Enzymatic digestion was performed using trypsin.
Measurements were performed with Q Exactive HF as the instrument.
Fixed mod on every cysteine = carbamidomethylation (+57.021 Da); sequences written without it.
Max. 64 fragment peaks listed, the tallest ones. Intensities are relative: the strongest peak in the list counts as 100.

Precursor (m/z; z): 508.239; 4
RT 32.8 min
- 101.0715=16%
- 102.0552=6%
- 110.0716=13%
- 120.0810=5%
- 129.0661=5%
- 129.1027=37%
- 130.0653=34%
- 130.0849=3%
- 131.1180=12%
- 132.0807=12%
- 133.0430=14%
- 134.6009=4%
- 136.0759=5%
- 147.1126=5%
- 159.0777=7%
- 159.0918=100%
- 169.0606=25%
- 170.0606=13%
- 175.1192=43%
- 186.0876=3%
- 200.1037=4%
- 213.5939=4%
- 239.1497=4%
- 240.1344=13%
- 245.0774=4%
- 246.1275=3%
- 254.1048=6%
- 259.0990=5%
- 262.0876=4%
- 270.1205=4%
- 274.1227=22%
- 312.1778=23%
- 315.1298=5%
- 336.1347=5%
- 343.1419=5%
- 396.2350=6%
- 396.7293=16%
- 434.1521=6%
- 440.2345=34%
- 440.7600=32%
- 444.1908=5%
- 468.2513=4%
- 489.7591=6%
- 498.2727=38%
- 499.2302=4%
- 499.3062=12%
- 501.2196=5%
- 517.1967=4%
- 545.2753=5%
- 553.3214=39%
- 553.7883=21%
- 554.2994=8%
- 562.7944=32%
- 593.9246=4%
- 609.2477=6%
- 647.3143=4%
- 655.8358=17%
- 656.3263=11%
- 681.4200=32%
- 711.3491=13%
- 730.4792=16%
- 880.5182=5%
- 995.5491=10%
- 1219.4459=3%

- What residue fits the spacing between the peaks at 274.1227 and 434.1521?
  Taking the difference yields 160.0294, in agreement with cysteine (C) with carbamidomethylation, residue mass 160.0306.

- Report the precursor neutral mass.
  2028.927 Da [(m/z − 1.00728) × 4].

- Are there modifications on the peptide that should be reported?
  None to report.

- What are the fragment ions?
  175.12	y1 +R
312.18	y2 +H
440.23	y3 +Q
553.32	y4 +L
681.42	y5 +K
880.52	y7 +AQ
440.76	y7²⁺
995.55	y8 +D
498.27	y8²⁺
562.79	y9²⁺ +E
655.84	y10²⁺ +W
274.12	b2 +LC
434.15	b3 +C
396.73	y6-NH3²⁺
489.76	y8-NH3²⁺
553.79	y9-H2O²⁺
647.31	y10-NH3²⁺
711.35	y11-NH3²⁺
517.20	b4-H2O
246.13	a2
159.08	internal TG
186.09	internal GQ
200.10	internal AQ
245.08	internal ED
262.09	internal CT
315.13	internal DAQ
444.19	internal QWE
101.07	imm. Q
102.06	imm. E
110.07	imm. H
133.04	imm. C(cam)
159.09	imm. W

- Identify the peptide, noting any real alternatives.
  * LCCTGQWEDAQKLQHR: 99%

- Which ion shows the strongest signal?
  Peak m/z 159.0918 -> imm. W: the immonium ion of tryptophan.

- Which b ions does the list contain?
  b2 and b3.

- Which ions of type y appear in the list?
  y1, y2, y3, y4, y5, y7, y8, y9 and y10.

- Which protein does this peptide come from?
  4-hydroxy-2-oxoglutarate aldolase, mitochondrial (HOGA1, Q86XE5), residues 256 to 271.